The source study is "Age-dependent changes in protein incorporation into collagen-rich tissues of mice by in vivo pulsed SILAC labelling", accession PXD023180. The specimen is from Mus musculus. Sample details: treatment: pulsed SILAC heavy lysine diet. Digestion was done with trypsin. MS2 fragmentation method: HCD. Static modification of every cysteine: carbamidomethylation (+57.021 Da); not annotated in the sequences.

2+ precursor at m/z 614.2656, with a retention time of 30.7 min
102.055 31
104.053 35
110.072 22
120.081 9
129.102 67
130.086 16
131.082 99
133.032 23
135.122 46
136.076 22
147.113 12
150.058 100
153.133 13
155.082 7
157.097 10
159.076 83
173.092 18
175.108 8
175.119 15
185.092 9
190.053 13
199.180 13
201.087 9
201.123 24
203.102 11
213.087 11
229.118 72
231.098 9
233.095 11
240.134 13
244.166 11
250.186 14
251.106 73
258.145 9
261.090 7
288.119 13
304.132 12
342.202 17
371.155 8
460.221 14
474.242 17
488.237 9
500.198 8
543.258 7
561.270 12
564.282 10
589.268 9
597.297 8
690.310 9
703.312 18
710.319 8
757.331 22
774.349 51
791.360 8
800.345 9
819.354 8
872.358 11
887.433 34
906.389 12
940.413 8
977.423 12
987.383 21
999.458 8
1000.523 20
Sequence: SAETEKEMATM [firm]
Calculated mass: 1226.5159 Da
Share of listed intensity explained: 41%
Bonds covered: 6 of 10
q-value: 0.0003
Matched peaks:
  150.06 y1
  131.08 a2
  159.08 b2
  251.11 y2
  104.05 imm(M)
  102.06 imm(E)
  757.33 b7-H2O
  460.22 int(KEMA)
  288.12 b3
  304.13 y3-H2O
  906.39 b8
  977.42 b9
  233.10 y2-H2O
  488.24 int(ETEK)
  371.16 b4-H2O
  940.41 y8
  500.20 b5-H2O
  710.32 y6